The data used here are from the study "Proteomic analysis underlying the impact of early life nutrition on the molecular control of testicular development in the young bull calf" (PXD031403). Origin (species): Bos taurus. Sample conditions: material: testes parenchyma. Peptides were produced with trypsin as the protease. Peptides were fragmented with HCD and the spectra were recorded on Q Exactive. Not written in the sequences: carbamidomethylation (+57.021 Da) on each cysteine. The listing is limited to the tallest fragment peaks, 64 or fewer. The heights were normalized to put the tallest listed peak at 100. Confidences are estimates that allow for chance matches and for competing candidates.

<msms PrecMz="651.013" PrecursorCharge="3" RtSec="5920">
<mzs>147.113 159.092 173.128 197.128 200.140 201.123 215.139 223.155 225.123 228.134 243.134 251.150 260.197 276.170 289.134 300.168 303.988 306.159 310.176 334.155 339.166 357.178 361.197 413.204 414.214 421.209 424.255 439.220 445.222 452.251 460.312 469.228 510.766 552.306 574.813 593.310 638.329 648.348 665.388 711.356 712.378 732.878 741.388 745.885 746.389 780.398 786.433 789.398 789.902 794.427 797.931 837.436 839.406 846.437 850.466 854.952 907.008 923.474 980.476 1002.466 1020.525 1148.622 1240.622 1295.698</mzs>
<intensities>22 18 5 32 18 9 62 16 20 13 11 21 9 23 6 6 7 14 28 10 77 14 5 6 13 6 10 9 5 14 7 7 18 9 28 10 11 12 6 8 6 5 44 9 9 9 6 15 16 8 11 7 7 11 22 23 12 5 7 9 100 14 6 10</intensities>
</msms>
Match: EINLWFKPEELIEYK
P(correct): 99%
Mods: none; Intensity explained: 71%; Cleavages seen: 13 of 14; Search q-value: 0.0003; Protein match: Nucleoside diphosphate kinase B (NME2, Q3T0Q4); Organism: Bos taurus; Order not fixed by the main ion series: E1-I2
Fragment ions:
y1	147.113
imm. W	159.092
internal IN-CO	200.140
a2	215.139
b2-H2O	225.123
internal IN	228.134
b2	243.134
internal FK	276.170
internal WF-CO	306.159
y2	310.176
internal WF	334.155
b3-H2O	339.166
b3	357.178
internal NLW	414.214
y3-H2O	421.209
y3	439.220
b4-H2O	452.251
internal PEEL	469.228
y8^2	510.766
y4	552.306
y9^2	574.813
b5-H2O	638.329
y10^2	648.348
y5	665.388
internal PEELIE	711.356
y11-NH3^2	732.878
y11^2	741.388
y6	794.427
y12^2	797.931
y13-NH3^2	846.437
y13^2	854.952
y7	923.474
y8	1020.525
y9	1148.622
y10	1295.698